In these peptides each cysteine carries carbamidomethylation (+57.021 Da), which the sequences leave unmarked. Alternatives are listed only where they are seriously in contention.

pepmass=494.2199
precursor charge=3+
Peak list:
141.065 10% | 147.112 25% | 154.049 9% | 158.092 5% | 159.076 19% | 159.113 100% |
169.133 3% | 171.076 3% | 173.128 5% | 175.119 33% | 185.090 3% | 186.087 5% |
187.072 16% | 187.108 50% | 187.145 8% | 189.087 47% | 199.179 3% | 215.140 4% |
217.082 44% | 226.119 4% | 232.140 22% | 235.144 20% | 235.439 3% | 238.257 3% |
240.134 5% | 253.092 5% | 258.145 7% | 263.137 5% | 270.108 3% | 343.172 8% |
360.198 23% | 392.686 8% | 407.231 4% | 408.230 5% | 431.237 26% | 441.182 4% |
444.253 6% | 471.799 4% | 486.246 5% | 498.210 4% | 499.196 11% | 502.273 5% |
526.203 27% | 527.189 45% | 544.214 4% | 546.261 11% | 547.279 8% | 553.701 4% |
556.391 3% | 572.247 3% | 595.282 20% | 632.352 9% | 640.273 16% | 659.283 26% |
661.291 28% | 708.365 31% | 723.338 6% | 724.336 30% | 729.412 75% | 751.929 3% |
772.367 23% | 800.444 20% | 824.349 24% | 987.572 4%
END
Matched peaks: y1 +R 175.119 | y2 +G 232.140 | y3 +Q 360.198 | y4 +A 431.237 | y5 +D 546.261 | y6 +D 661.291 | y7 +Y 824.349 | b4 544.214 | y1-NH3 158.092 | y3-NH3 343.172 | b4-H2O 526.203 | b4-NH3 527.189 | b5-NH3 640.273
Peptide candidates:
#1 QYDHIYDDAQGR - high, 99%
Calculated monoisotopic mass: 1479.6379 Da
Error: +0.0 ppm
Protein's organism: Caenorhabditis elegans

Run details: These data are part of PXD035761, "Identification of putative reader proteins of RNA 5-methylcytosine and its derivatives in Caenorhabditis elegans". Species of origin: Caenorhabditis elegans. Sample details: material: whole worm lysate, RNA bait pulldown; time: gravid adult; medium: NGM plates with E. coli HB101. Protease used: trypsin. Instrument | Q Exactive. Note that fragments of known charge are reported as if singly charged.